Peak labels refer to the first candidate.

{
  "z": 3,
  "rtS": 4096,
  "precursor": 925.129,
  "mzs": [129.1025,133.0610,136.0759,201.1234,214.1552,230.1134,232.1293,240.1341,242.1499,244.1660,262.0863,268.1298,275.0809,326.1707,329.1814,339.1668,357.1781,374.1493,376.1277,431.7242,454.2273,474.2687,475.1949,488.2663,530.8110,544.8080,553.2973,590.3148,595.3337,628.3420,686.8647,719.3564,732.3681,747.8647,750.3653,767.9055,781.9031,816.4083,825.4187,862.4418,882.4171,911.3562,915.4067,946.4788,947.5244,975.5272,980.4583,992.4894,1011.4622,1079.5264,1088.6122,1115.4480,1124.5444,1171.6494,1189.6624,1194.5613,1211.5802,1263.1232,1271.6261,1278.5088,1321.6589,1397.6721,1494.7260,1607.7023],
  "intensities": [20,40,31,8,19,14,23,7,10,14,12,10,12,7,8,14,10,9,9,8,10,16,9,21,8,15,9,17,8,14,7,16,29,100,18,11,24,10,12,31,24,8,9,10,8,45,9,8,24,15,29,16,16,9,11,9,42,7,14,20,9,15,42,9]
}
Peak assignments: 133.0610 = y1, 232.1293 = y2, 590.3148 = y5, 719.3564 = y6, 882.4171 = y7, 1011.4622 = y8, 1124.5444 = y9, 1211.5802 = y10, 628.3420 = b5, 862.4418 = b7, 431.7242 = b7^2, 975.5272 = b8, 488.2663 = b8^2, 1088.6122 = b9, 544.8080 = b9^2, 1189.6624 = b10, 595.3337 = b10^2, 732.3681 = b12^2, 781.9031 = b13^2, 825.4187 = b14^2, 946.4788 = b16^2, 1271.6261 = b21^2, 1194.5613 = y10-NH3, 1171.6494 = b10-H2O, 816.4083 = b14-H2O^2, 1263.1232 = b21-NH3^2, 947.5244 = a8, 201.1234 = int(SL), 262.0863 = int(TC(cam)), 275.0809 = int(C(cam)N), 374.1493 = int(C(cam)NV), 376.1277 = int(TC(cam)N), 475.1949 = int(TC(cam)NV), 136.0759 = imm. Y
Top candidate: KRVEDAYILTC(cam)NVSLEYEKTEVN
Probability correct: 99%
PTMs: carbamidomethylation on C11
Chemical formula: C120H193N31O42S
Cleavages seen: 14 of 22
Protein: T-complex protein 1 subunit zeta (CCT6A, P40227)
Taxon: Homo sapiens
Residues whose order the peaks leave open: K1-D5, A6-Y7, C11-N12, K19-E21

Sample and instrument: Species: Homo sapiens. Recorded for this sample: material: bladder tissue; method: LC-MS/MS, Q Exactive HF. The spectra were recorded with HCD fragmentation.